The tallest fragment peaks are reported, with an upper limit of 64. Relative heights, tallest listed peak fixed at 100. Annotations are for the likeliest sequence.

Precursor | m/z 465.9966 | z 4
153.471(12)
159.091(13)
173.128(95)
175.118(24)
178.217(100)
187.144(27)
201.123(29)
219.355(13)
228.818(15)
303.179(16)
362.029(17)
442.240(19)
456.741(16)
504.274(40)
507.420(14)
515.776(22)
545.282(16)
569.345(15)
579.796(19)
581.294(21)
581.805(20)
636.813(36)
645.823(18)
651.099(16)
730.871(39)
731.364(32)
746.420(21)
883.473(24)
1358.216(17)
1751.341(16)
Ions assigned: 175.118 -> y1, 504.274 -> y4, 746.420 -> y5, 883.473 -> y6, 442.240 -> y6++, 515.776 -> y7++, 581.294 -> y8++, 645.823 -> y9++, 730.871 -> y11++, 201.123 -> b2, 636.813 -> y9-H2O++, 173.128 -> a2
Peptide: TVVTGIEMFHK[GG]SLER
Probability: 99%
Precursor mass error: +0.5 ppm | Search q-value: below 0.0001 | From protein: Elongation factor Tu, mitochondrial (TUFM, P49411) | Organism: Homo sapiens | Precursor neutral mass: 1859.957 Da | Residues the ladder does not order: T1-V2, V3-T4, G5-I6, S12-E14

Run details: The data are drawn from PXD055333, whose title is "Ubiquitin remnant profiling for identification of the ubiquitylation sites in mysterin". Sample from Homo sapiens. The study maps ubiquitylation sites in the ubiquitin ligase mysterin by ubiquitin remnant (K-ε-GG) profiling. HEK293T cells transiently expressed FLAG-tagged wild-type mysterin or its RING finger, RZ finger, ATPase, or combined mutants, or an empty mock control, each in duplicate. Recorded for this sample: strain: HEK293T; material: cells; extract: K-ε-GG ubiquitin remnant peptide enrichment. The protease here was trypsin. Which instrument and fragmentation? Orbitrap Fusion Lumos and HCD.